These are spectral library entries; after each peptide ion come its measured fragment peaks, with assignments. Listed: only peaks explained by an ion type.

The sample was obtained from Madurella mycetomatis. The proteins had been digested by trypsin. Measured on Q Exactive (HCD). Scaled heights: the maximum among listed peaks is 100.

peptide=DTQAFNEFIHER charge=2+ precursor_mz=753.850
(175.119 89) <y1+>
(189.086 39) <a2+>
(199.071 63) <b2-H2O+>
(216.097 52) <NE-CO internal>
(217.081 25) <b2+>
(244.093 21) <NE internal>
(262.117 25) <FN internal>
(304.160 48) <y2+>
(327.130 59) <b3-H2O+>
(345.140 32) <b3+>
(391.160 23) <FNE internal>
(424.194 27) <y3-NH3+>
(441.220 54) <y3+>
(554.303 30) <y4+>
(701.371 91) <y5+>
(830.416 32) <y6+>
(944.463 83) <y7+>
(1091.532 100) <y8+>
(1162.563 74) <y9+>
Estimated confidence: high, 99%

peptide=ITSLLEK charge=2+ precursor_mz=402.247
(147.113 53) <y1+>
(187.145 66) <a2+>
(197.128 24) <b2-H2O+>
(215.139 45) <b2+>
(258.145 100) <y2-H2O+>
(276.156 77) <y2+>
(284.161 96) <b3-H2O+>
(302.171 57) <b3+>
(314.207 29) <SLL internal>
(371.230 7) <y3-H2O+>
(387.262 10) <a4+>
(389.240 74) <y3+>
(397.242 7) <b4-H2O+>
(415.256 15) <b4+>
(443.251 8) <SLLE internal>
(502.324 19) <y4+>
(589.356 68) <y5+>
(672.400 7) <y6-H2O+>
(690.398 93) <y6+>
Estimated confidence: high, 99%

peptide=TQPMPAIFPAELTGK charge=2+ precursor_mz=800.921
(147.112 12) <y1+>
(187.107 12) <y2-NH3+>
(230.113 74) <b2+>
(282.181 60) <PAI internal>
(298.138 48) <PAE internal>
(305.181 19) <y3+>
(327.168 17) <b3+>
(411.223 34) <PAEL internal>
(418.264 17) <y4+>
(429.249 22) <PAIF internal>
(445.206 14) <FPAE internal>
(510.274 14) <PMPAI internal>
(547.307 19) <y5+>
(618.345 14) <y6+>
(715.398 100) <y7+>
(862.464 52) <y8+>
(975.551 15) <y9+>
(1143.647 55) <y11+>
Estimated confidence: high, 99%

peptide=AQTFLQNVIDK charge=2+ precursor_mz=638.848
(147.113 76) <y1+>
(183.077 100) <b2-NH3+>
(200.103 88) <b2+>
(262.140 56) <y2+>
(283.141 45) <b3-H2O+>
(301.151 32) <b3+>
(342.178 27) <QNV internal>
(356.192 49) <LQN internal>
(375.225 45) <y3+>
(455.262 19) <LQNV internal>
(474.292 23) <y4+>
(588.333 62) <y5+>
(699.358 23) <y6-NH3+>
(716.392 34) <y6+>
(829.481 66) <y7+>
(976.554 20) <y8+>
(977.553 23) <y8+ isotope>
(1077.593 35) <y9+>
Estimated confidence: high, 99%